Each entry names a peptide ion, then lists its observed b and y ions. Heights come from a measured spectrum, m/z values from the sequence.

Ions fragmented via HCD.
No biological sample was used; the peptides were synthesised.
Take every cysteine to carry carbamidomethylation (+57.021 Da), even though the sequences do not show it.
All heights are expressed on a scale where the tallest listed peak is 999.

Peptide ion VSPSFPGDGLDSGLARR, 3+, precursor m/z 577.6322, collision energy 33
[175.119,48] = y1
[187.108,69] = b2
[330.201,91] = y6++
[472.767,284] = y9++
[530.281,24] = y10++
[558.791,83] = y11++
[607.318,999] = y12++
[659.395,111] = y6
[672.335,18] = b7
[680.852,249] = y13++
[724.368,387] = y14++
[772.894,324] = y15++
[774.422,9] = y7
[816.410,39] = y16++
[944.527,29] = y9
[1116.576,4] = y11
[1213.628,4] = y12

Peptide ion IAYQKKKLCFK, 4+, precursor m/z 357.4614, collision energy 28
[147.113,178] = y1
[185.128,33] = b2
[284.152,11] = y4++
[294.181,113] = y2
[348.192,35] = b3
[348.199,35] = y5++
[412.247,60] = y6++
[414.906,468] = y9+++
[438.585,999] = y10+++
[454.212,155] = y3
[476.294,245] = y7++
[540.323,313] = y8++
[567.296,237] = y4
[604.345,49] = b5
[621.855,643] = y9++
[695.391,219] = y5
[823.486,207] = y6
[951.581,91] = y7

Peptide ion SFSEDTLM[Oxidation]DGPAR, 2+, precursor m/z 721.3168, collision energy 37
[175.119,114] = y1
[235.108,326] = b2
[246.156,10] = y2
[322.140,74] = b3
[331.650,5] = y6++
[343.209,77] = y3
[388.192,9] = y7++
[400.230,999] = y4
[451.182,6] = b4
[515.257,182] = y5
[566.209,4] = b5
[662.293,182] = y6
[667.257,9] = b6
[775.377,96] = y7
[876.424,106] = y8
[991.451,111] = y9
[1120.494,36] = y10
[1207.526,86] = y11

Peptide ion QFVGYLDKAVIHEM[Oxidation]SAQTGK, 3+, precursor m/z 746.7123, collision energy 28
[147.113,300] = y1
[204.134,179] = y2
[276.134,447] = b2
[305.182,170] = y3
[375.203,209] = b3
[433.241,56] = y4
[502.727,290] = y9++
[559.269,89] = y10++
[591.310,72] = y6
[708.369,213] = y13++
[708.372,213] = b6
[765.883,215] = y14++
[822.425,302] = y15++
[867.388,168] = y8
[903.956,192] = y16++
[932.467,999] = y17++
[982.001,800] = y18++
[1004.447,333] = y9
[1117.531,98] = y10

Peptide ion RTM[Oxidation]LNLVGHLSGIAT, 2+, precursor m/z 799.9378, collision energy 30
[120.066,26] = y1
[191.103,35] = y2
[519.779,611] = b9++
[561.324,41] = y6
[576.321,417] = b10++
[619.837,349] = b11++
[632.318,104] = b5
[648.348,999] = b12++
[698.383,31] = y7
[704.890,502] = b13++
[740.409,481] = b14++
[745.403,61] = b6
[755.405,77] = y8
[844.471,189] = b7
[901.492,199] = b8
[1038.551,121] = b9
[1151.635,53] = b10